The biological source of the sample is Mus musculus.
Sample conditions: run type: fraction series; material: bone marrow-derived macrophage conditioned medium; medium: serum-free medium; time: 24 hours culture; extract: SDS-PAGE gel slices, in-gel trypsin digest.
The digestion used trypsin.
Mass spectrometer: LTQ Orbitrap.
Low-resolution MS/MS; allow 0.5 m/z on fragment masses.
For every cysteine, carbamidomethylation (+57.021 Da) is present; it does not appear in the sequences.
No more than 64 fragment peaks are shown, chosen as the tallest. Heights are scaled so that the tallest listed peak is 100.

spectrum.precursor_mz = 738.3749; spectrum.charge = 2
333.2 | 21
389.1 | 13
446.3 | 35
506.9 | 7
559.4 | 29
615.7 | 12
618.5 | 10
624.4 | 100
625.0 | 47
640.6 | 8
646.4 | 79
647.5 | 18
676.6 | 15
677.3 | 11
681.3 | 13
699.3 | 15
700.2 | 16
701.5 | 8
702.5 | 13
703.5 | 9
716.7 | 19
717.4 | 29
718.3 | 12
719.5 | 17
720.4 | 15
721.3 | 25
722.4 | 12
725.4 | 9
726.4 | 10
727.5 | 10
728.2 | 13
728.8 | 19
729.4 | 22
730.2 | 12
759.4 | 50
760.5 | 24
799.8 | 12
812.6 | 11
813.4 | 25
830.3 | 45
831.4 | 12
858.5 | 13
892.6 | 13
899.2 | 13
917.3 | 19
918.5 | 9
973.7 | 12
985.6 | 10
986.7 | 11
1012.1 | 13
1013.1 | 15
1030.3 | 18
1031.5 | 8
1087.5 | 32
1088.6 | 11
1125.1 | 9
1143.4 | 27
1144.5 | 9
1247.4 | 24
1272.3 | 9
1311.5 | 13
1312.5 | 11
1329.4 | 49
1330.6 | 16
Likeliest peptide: FQGHSCLSLWLK - 0.85
Modifications: only the fixed ones | Formula: C68H102N18O17S | Precursor error: -2.6 ppm | Matched intensity: 45% | Bond coverage: 6 of 11 | From protein: Sodium/nucleoside cotransporter 1 (Slc28a1, E9PXX9) | Protein's organism: Mus musculus | Order taken from the database: F1-G3, H4-C6, W10-L11
Explained peaks:
b3 333.2
y3 446.3
b9-H2O^2 506.9
y4 559.4
y5 646.4
y5 13C 647.5
b6-H2O 699.3
b6-NH3 700.2
b6 717.4
b6 13C 718.3
parent-H2O^2 729.4
y6 759.4
y6 13C 760.5
b7 830.3
b7 13C 831.4
b8 917.3
b9 1030.3
y9 1143.4
y9 13C 1144.5
b11-H2O or y11-NH3 1311.5
b11 1329.4
b11 13C 1330.6